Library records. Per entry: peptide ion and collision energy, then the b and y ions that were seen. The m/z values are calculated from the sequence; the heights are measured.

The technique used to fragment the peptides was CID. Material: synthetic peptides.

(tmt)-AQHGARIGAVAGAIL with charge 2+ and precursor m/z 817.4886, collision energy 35
301.207 60 b1
429.266 50 b2
546.317 60 b9++
566.325 60 b3
595.851 130 b10++
614.387 10 y7
623.346 50 b4
631.370 130 b11++
659.881 370 b12++
667.389 10 y14++
671.409 10 y8
694.383 50 b5
695.399 999 b13++
751.941 659 b14++
784.493 20 y9
850.484 20 b6
940.594 30 y10
963.569 20 b7
1011.631 20 y11
1020.590 10 b8
1068.652 100 y12
1091.627 20 b9
1190.696 30 b10
1205.711 60 y13
1333.770 50 y14
1389.791 30 b13

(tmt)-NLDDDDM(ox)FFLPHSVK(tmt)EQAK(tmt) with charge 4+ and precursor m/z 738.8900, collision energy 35
344.213 29 b1
376.276 114 y1
447.313 114 y2
457.297 57 b2
462.282 200 y8+++
494.633 999 y9+++
531.340 200 y5++
532.328 86 y10+++
572.324 114 b3
575.371 114 y3
580.874 228 y6++
581.350 114 y11+++
624.390 571 y7++
630.373 86 y12+++
687.351 114 b4
692.919 457 y8++
704.414 143 y4
717.727 285 y14+++
741.446 114 y9++
750.382 57 b15+++
756.070 57 y15+++
793.396 57 b16+++
794.412 114 y16+++
797.988 400 y10++
802.378 143 b5
836.082 114 b17+++
853.390 57 b12++
859.761 57 b18+++
870.449 57 y18+++
871.522 400 y11++
896.906 57 b13++
917.405 342 b6
945.056 143 y12++
946.440 57 b14++
1061.672 57 y5
1064.440 428 b7
1211.509 285 b8
1247.772 57 y7
1248.628 29 y17++
1358.577 114 b9
1471.661 200 b10

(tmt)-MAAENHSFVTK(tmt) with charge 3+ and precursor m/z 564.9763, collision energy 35
361.211 10 b1
376.276 150 y1
432.248 20 b2
442.218 509 b6++
474.279 70 y6++
477.323 999 y2
485.734 909 b7++
503.285 20 b3
531.301 150 y7++
576.392 519 y3
608.803 440 b9++
631.341 10 y9++
632.328 200 b4
659.327 60 b10++
666.859 20 y10++
723.460 579 y4
746.370 290 b5
810.492 330 y5
883.429 30 b6

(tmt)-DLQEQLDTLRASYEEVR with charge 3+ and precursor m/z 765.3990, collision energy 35
274.187 170 y2
345.197 60 b1
403.230 30 y3
458.281 30 b2
505.257 20 y8++
532.273 10 y4
561.799 10 y9++
586.340 90 b3
612.323 519 y10++
669.836 20 y11++
695.336 30 y5
715.382 120 b4
721.396 100 b10++
726.378 30 y12++
756.915 50 b11++
782.368 60 y6
790.407 80 y13++
800.431 30 b12++
843.441 70 b5
853.405 80 y7
854.929 60 y14++
881.962 40 b13++
918.958 20 y15++
946.484 320 b14++
956.525 30 b6
975.500 190 y16++
1011.005 999 b15++
1060.539 90 b16++
1071.552 330 b7
1172.600 20 b8
1223.638 20 y10